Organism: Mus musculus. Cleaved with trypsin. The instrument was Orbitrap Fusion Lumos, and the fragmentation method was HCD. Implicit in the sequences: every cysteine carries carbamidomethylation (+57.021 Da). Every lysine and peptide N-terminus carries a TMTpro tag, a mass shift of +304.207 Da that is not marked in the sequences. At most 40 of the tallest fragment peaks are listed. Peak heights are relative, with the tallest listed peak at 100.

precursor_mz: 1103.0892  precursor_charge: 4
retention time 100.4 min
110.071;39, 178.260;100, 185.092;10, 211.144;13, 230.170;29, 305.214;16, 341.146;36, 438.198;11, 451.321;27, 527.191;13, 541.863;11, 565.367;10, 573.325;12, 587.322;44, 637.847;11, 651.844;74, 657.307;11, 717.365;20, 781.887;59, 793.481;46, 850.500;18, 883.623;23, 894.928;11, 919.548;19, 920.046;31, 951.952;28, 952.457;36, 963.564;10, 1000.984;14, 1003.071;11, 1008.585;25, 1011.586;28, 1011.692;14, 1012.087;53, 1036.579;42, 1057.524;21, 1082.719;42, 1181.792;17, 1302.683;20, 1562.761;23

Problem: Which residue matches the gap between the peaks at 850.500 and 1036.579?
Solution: The peaks are 186.079 apart, matching tryptophan (W) with residue mass 186.079.

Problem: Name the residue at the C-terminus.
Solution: Lysine [K].

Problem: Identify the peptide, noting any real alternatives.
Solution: FILDGWHEMEPENPLFQPSPSMNNLVAQKK (very strong)

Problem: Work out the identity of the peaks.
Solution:
| m/z | ion |
|---|---|
| 651.844 | b8^2 |
| 781.887 | b10^2 |
| 1012.087 | y13^2+i |
| 793.481 | b4 |
| 587.322 | b7^2 |
| 1082.719 | y4 |
| 1036.579 | b6 |
| 110.071 | H immonium |
| 341.146 | internal PEN |
| 952.457 | b13^2+i |
| 920.046 | y11^2+i |
| 951.952 | b13^2 |
| 1011.586 | y13^2 |
| 451.321 | y1 |
| 1008.585 | a6 |
| 883.623 | y2 |
| 1562.761 | b10 |
| 717.365 | b9^2 |
| 1302.683 | b8 |
| 919.548 | y11^2 |
| 850.500 | b5 |
| 1181.792 | y5 |
| 305.214 | intact tag |
| 211.144 | internal PL |
| 527.191 | internal HEME |
| 1003.071 | y13-17^2 |
| 894.928 | b12^2 |
| 657.307 | internal PSMNNL |
| 541.863 | y4^2 |
| 438.198 | internal PENP |
| 565.367 | b2 |
| 185.092 | internal PS |